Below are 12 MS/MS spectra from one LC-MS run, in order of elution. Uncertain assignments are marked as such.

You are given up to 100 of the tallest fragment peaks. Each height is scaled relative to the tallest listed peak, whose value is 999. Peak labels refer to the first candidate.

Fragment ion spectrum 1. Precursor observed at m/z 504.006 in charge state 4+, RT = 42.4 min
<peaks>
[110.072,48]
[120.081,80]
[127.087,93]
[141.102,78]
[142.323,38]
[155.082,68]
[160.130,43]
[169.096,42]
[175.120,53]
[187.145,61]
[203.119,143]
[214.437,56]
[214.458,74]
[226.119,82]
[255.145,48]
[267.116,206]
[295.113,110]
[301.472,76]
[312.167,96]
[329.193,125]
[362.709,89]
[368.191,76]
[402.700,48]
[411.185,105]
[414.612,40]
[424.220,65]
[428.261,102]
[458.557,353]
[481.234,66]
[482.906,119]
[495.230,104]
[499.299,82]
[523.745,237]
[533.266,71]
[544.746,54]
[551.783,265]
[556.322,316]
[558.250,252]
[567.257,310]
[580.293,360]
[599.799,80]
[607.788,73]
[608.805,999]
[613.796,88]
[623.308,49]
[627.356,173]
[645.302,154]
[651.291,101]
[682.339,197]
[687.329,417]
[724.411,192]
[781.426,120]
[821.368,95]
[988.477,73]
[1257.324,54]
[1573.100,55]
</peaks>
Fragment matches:
imm. H: 110.072
y1: 175.120
int. GPA: 226.119
y2-NH3: 255.145
y3-NH3: 312.167
y3: 329.193
y8^2: 362.709
b8^2: 411.185
y4: 428.261
b10^2: 495.230
y5: 499.299
b11^2: 523.745
y6: 556.322
b12-H2O^2: 558.250
b12^2: 567.257
b13-H2O^2: 607.788
y7: 627.356
b14^2: 645.302
b6: 651.291
y8: 724.411
y9: 781.426
b8: 821.368
Peptide: HGNRGEP[Oxidation]GPAGSVGPAGAVGPR
Confidence: 70%
Next best: another sequence or form [30%]
Measured neutral mass: 2011.995 Da

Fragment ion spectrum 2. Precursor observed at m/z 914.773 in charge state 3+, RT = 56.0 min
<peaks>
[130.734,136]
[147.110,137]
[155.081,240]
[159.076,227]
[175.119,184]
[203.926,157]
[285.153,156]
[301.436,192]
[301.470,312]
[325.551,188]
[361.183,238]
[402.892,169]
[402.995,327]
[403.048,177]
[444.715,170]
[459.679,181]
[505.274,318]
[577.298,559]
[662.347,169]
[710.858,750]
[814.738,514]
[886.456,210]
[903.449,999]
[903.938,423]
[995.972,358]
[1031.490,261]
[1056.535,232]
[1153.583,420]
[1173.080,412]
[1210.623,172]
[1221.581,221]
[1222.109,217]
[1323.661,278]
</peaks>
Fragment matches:
int. GP: 155.081
a2: 159.076
y1: 175.119
int. QGV: 285.153
y3: 361.183
y11^2: 577.298
y13^2: 662.347
y14^2: 710.858
y8: 886.456
y19^2: 903.449
y21^2: 995.972
y22^2: 1031.490
y10: 1056.535
y11: 1153.583
y25^2: 1173.080
y12: 1210.623
y26^2: 1221.581
y13: 1323.661
Peptide: GEGGPP[Oxidation]GIAGQP[Oxidation]GGTGPP[Oxidation]GPP[Oxidation]GP[Oxidation]QGVKGER
Confidence: 35%
Next best: another sequence or form [65%]
Measured neutral mass: 2741.297 Da

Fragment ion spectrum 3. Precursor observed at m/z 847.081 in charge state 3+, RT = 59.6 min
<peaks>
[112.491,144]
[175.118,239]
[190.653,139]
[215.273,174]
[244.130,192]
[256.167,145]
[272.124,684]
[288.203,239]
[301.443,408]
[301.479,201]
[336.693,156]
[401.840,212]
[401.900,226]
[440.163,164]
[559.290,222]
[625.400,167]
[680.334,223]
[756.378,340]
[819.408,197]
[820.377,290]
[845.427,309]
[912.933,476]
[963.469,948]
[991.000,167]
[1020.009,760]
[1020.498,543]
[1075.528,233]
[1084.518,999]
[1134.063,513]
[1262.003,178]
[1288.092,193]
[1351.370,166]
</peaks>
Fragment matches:
y1: 175.118
a3: 244.130
int. GVV: 256.167
b3: 272.124
y19^3: 756.378
y13^2: 820.377
y7: 845.427
y15^2: 912.933
y16^2: 963.469
y17^2: 1020.009
y18-H2O^2: 1075.528
y18^2: 1084.518
y19^2: 1134.063
Peptide: DGVVEITGKHEERQDEHGFISR selected as M+1
Confidence: 90%
Molecular formula: C107H168N34O38; Calculated monoisotopic mass: 2537.2259 Da; Measured neutral mass: 2538.221 Da (M+1 peak); Residues the ladder does not order: D1-V3, G8-K9, H10-D15, E16-S21

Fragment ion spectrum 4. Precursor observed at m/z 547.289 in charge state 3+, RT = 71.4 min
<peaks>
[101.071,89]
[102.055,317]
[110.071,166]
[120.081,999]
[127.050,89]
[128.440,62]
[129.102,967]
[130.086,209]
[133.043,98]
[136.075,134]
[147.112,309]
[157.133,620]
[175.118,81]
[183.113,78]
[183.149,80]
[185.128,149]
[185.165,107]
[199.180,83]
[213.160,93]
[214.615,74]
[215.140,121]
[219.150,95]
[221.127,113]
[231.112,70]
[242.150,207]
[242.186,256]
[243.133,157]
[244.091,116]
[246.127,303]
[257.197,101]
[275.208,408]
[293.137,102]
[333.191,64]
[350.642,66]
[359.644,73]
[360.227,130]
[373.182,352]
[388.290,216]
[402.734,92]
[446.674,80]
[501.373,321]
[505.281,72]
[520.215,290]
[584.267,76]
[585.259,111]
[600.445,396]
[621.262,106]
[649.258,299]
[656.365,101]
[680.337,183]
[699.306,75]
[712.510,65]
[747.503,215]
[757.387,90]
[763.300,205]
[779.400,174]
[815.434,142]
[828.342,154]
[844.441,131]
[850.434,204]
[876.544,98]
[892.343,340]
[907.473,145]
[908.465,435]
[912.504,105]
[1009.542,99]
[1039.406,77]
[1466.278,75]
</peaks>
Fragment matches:
imm. E: 102.055
imm. F: 120.081
y1-H2O: 129.102
y1-NH3: 130.086
y1: 147.112
y2-H2O: 257.197
y2: 275.208
int. FVI: 360.227
b3: 373.182
y3: 388.290
b7^2: 446.674
y4: 501.373
b4: 520.215
b5-CH4SO: 585.259
y5: 600.445
a5: 621.262
b5: 649.258
b6-CH4SO: 699.306
y6: 747.503
b6: 763.300
b7-CH4SO: 828.342
y7: 876.544
b7: 892.343
b8: 1039.406
Peptide: RTDM[Oxidation]ENEFVIIKK selected as M+1
Confidence: 99%
Molecular formula: C71H119N19O23S; Calculated monoisotopic mass: 1637.8447 Da; Measured neutral mass: 1638.845 Da (M+1 peak); Residues the ladder does not order: R1-D3

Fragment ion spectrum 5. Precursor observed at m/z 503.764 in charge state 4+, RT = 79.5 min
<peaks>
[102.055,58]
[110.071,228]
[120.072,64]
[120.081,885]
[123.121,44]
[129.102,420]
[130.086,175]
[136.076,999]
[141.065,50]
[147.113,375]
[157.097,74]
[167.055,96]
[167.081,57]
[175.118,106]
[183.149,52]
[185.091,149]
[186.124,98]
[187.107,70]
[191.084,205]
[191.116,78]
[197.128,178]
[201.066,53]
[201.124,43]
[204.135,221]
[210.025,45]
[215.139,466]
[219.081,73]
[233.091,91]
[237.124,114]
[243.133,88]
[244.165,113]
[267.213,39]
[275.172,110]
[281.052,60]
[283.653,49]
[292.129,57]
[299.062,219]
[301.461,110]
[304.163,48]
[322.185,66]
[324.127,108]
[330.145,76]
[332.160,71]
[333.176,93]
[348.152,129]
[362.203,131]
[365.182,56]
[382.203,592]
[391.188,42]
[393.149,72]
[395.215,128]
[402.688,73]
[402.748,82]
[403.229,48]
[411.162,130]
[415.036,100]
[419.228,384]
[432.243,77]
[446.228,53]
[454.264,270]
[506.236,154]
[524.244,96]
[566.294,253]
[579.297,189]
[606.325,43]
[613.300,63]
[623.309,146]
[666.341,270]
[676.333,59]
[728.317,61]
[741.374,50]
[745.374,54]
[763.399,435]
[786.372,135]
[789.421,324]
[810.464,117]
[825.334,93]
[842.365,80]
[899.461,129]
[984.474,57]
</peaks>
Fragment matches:
imm. E: 102.055
imm. H: 110.071
imm. F: 120.081
y1-H2O: 129.102
y1-NH3: 130.086
imm. Y: 136.076
y1: 147.113
int. PS-CO: 157.097
int. PS-H2O: 167.081
int. PS: 185.091
y2-H2O: 186.124
y2-NH3: 187.107
int. SI: 201.124
y2: 204.135
y3: 275.172
y6^2: 283.653
int. FGS: 292.129
b3: 324.127
y4: 362.203
b4-H2O: 393.149
b4: 411.162
y5: 419.228
b5-H2O: 506.236
b5: 524.244
y6: 566.294
b11^2: 606.325
b6: 623.309
b7: 786.372
b8: 899.461
y10: 984.474
Peptide: GEHSIVYLKPSYAFGSAGK selected as M+1
Confidence: 99%
Molecular formula: C93H139N23O27; Calculated monoisotopic mass: 2010.0211 Da; Measured neutral mass: 2011.027 Da (M+1 peak); Residues the ladder does not order: G1-H3, P10-S11, Y12-A13

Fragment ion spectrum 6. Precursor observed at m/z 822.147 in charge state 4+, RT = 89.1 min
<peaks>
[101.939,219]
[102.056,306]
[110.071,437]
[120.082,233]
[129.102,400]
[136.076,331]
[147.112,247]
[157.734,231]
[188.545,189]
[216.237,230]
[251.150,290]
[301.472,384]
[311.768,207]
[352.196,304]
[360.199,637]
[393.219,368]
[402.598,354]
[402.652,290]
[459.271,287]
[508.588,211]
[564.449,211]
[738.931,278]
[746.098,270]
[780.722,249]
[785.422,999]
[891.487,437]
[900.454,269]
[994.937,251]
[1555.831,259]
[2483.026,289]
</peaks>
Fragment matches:
imm. E: 102.056
imm. H: 110.071
imm. Y: 136.076
b2: 251.150
b3: 352.196
y3: 360.199
y7^2: 393.219
y4: 459.271
y7: 785.422
b8: 891.487
y8: 900.454
Peptide: HLTPVTLELGGKNPC[Carbamidomethyl]YVDDNC[Carbamidomethyl]DPQTVANR selected as M+2
Confidence: 85%
Next best: another sequence or form [15%]
Molecular formula: C138H219N41O48S2; Calculated monoisotopic mass: 3282.5398 Da; Measured neutral mass: 3284.559 Da (M+2 peak); Residues the ladder does not order: H1-L2, P4-E8, L9-C21, P23-T25, A27-R29

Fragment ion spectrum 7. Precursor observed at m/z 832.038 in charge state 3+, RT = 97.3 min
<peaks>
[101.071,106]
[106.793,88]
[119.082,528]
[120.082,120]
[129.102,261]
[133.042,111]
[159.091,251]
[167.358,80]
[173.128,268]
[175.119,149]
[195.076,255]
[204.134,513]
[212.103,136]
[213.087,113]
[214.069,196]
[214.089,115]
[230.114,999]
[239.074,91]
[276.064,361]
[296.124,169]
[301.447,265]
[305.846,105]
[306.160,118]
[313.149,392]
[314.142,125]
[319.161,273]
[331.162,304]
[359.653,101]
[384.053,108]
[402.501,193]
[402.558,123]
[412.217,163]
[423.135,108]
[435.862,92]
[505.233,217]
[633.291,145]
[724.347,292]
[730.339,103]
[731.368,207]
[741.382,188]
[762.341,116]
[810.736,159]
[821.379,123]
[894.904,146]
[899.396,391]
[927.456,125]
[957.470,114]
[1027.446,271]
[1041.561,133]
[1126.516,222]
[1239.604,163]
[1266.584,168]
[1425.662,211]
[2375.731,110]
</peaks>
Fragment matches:
imm. Q: 101.071
imm. F: 120.082
y1-H2O: 129.102
imm. C(cam): 133.042
imm. W: 159.091
y2: 204.134
b2-H2O: 212.103
b2-NH3: 213.087
b2: 230.114
int. C[Carbamidomethyl]D: 276.064
b3-H2O: 313.149
y3: 319.161
b3: 331.162
b4-H2O: 412.217
y4: 505.233
y6: 762.341
y14^2: 821.379
y15^2: 894.904
y7: 899.396
y8: 1027.446
y9: 1126.516
y10: 1239.604
y12: 1425.662
Peptide: TQTVC[Carbamidomethyl]DFTN[Deamidated]GELVQHQEWDGK selected as M+1
Confidence: 90%
Molecular formula: C106H157N29O39S; Calculated monoisotopic mass: 2492.0914 Da; Measured neutral mass: 2493.092 Da (M+1 peak); Residues the ladder does not order: T1-Q2, V4-D6, T8-N9, G10-E11, Q16-E17, G20-K21

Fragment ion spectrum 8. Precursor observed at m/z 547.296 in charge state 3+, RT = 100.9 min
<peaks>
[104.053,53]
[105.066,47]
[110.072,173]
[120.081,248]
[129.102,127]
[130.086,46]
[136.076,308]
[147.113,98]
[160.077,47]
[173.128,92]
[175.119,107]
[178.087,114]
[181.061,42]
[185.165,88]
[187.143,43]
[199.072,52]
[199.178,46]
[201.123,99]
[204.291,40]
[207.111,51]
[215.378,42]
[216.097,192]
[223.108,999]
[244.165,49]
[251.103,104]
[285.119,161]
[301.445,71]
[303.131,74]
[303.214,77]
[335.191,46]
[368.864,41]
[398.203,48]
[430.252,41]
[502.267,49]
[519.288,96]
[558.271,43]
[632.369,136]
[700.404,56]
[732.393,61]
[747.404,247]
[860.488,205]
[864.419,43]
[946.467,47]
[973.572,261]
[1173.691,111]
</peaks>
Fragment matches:
y1-H2O: 129.102
y1-NH3: 130.086
imm. Y: 136.076
y1: 147.113
int. SI-CO: 173.128
int. SI: 201.123
int. SQ: 216.097
a2: 223.108
b2: 251.103
int. SQS-H2O: 285.119
int. SQS: 303.131
y2: 303.214
y4-NH3: 502.267
y4: 519.288
y5: 632.369
y6: 747.404
y7: 860.488
y8: 973.572
y10: 1173.691
Peptide: SYSQSILLDLTDRK selected as M+1
Confidence: 99%
Molecular formula: C71H119N19O25; Calculated monoisotopic mass: 1637.8625 Da; Measured neutral mass: 1638.866 Da (M+1 peak); Residues the ladder does not order: S1-Y2, S3-Q4, S5-I6, T11-D12

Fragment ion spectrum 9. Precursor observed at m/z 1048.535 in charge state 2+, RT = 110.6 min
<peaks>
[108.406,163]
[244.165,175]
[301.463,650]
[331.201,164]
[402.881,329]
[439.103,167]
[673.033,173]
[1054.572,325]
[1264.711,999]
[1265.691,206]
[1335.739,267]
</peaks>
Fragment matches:
y2: 244.165
y3: 331.201
y10: 1054.572
y12: 1264.711
y13: 1335.739
Peptide: TAEN[Deamidated]GAQSAPLPLEGVDISPK selected as M+1
Confidence: 75%
Next best: TAENGAQSAPLPLEGVDISPK selected as M+2 [10%]; another sequence or form [15%]
Measured neutral mass: 2095.055 Da (M+1 peak)

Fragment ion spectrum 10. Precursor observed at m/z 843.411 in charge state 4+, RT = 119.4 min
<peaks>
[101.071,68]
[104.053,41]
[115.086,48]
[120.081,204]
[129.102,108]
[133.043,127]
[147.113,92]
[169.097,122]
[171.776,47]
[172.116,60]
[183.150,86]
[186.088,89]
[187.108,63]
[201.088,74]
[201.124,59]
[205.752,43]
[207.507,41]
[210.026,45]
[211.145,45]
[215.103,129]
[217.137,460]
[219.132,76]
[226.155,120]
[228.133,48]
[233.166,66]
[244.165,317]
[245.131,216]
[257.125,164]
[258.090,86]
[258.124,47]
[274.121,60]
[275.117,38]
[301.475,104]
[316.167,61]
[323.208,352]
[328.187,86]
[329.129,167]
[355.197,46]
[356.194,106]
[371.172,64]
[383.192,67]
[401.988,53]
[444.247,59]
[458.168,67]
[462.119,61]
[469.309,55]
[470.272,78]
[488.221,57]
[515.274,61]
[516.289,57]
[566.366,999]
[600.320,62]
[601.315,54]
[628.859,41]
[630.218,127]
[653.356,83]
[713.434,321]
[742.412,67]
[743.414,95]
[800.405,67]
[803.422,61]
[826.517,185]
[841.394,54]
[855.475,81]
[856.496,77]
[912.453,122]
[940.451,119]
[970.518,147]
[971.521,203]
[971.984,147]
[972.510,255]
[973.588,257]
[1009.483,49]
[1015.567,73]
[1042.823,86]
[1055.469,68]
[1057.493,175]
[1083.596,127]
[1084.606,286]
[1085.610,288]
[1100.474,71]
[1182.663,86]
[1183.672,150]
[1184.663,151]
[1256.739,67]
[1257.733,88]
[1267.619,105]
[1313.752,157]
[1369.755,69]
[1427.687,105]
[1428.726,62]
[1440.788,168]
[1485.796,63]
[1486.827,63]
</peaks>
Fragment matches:
imm. F: 120.081
y1-H2O: 129.102
imm. C(cam): 133.043
y1: 147.113
a2: 187.108
b2: 215.103
y2-H2O: 226.155
y2: 244.165
int. PPK: 323.208
b3: 328.187
int. C[Carbamidomethyl]PA: 329.129
int. C[Carbamidomethyl]PI: 371.172
int. PAC[Carbamidomethyl]E: 458.168
y4: 469.309
int. FPPK: 470.272
b4: 488.221
y5: 566.366
int. PAC[Carbamidomethyl]EGN[Deamidated]: 630.218
y6: 713.434
y14^2: 743.414
b7: 800.405
y7: 826.517
y18^2: 971.984
y8: 973.588
b28^3: 1042.823
b9: 1057.493
y11: 1256.739
y11 isotope: 1257.733
b11: 1267.619
y12: 1313.752
y14: 1485.796
Peptide: VDLC[Carbamidomethyl]VGRPC[Carbamidomethyl]PIC[Carbamidomethyl]PAC[Carbamidomethyl]EGN[Deamidated]GPSVFIFPPKPK selected as M+1
Confidence: 90%
Molecular formula: C149H233N39O42S4; Calculated monoisotopic mass: 3368.6178 Da; Measured neutral mass: 3369.615 Da (M+1 peak); Residues the ladder does not order: V1-D2, V5-R7, P8-C9, P10-I11, P13-E16, G17-N18, P20-V22, P27-K28

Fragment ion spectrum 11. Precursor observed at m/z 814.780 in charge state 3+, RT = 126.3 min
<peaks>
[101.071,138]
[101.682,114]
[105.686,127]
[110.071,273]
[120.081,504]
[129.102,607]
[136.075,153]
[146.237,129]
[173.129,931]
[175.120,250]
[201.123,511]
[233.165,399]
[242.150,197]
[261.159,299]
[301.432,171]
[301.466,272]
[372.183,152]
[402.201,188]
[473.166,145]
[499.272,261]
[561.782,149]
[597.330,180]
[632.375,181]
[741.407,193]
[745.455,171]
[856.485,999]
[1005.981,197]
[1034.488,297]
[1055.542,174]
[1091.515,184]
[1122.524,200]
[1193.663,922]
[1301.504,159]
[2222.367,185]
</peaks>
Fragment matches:
imm. H: 110.071
imm. F: 120.081
a2: 173.129
y1: 175.120
b2: 201.123
int. GAL: 242.150
y9^2: 499.272
y11^2: 597.330
y6: 632.375
y7: 745.455
y21-NH3^2: 1055.542
y11: 1193.663
Peptide: TVIGSFNGALSTVPVHDLGSTVIR selected as M+2
Confidence: 85%
Next best: TVIGSFN[Deamidated]GALSTVPVHDLGSTVIR selected as M+1 [5%]
Molecular formula: C108H178N30O34; Calculated monoisotopic mass: 2439.3122 Da; Measured neutral mass: 2441.318 Da (M+2 peak); Residues the ladder does not order: T1-V2, I3-V13, P14-V15, H16-D17, G19-I23

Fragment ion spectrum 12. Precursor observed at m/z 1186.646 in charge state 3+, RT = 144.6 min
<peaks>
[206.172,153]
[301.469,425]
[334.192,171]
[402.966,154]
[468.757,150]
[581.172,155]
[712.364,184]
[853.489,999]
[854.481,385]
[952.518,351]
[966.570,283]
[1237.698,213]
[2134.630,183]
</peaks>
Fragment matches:
y8: 853.489
y19^2: 952.518
y9: 966.570
Peptide: AQAALQAVSAVQSGSLGLPGAPTNEGTILPGQSPVLR selected as M+2
Confidence: 60%
Next best: another sequence or form [40%]
Measured neutral mass: 3556.916 Da (M+2 peak)

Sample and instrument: The origin of the sample is Sus scrofa domesticus. The protease here was trypsin. Instrument = Q Exactive HF; fragmentation = HCD.